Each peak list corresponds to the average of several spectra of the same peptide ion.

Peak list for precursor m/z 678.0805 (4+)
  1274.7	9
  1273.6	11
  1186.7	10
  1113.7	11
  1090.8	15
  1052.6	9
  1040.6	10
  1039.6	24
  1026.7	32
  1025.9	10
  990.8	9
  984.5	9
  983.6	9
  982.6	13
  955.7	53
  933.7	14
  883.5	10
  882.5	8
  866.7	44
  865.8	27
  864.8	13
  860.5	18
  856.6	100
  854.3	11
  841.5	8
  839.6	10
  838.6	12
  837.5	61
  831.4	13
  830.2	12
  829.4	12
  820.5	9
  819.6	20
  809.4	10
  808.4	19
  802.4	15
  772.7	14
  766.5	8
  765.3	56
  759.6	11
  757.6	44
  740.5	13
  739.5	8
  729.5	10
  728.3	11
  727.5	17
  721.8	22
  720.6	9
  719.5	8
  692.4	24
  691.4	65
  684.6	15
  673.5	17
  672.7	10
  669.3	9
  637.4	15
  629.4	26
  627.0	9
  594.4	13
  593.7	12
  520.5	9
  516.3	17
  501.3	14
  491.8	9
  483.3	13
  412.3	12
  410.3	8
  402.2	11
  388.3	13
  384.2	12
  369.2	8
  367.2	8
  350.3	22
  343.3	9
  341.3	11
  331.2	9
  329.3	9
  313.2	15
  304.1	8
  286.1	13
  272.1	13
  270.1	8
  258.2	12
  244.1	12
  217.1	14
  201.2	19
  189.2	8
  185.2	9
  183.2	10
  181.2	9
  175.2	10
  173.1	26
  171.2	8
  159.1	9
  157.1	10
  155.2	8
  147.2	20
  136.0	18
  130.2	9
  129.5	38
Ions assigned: 147.2 y(1)+ | 594.4 y(6)+ | 691.4 y(7)+ | 819.6 y(8)+ | 982.6 y(9)+ | 1039.6 y(10)+ | 520.5 y(10)++ | 1186.7 y(11)+ | 1273.6 y(12)+ | 933.7 y(18)++ | 990.8 y(19)++ | 1090.8 y(21)++ | 765.3 y(22)+++ | 837.5 y(24)+++ | 201.2 b(2)+ | 1052.6 b(10)+ | 627.0 b(12)++ | 130.2 y(1)-NH3+ | 258.2 y(2)-H2O+ | 183.2 b(2)-H2O+ | 692.4 y(7)+ 13C | 820.5 y(8)+ 13C | 983.6 y(9)+ 13C | 1040.6 y(10)+ 13C | 1274.7 y(12)+ 13C
Possible peptides:
* LSSELEANHAAELASFGYKPSGSSEK, firm
Theoretical neutral mass: 2708.2930 Da

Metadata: Sample organism: Zea mays. The fragments were produced by HCD. Fragment tolerance: 0.5 m/z.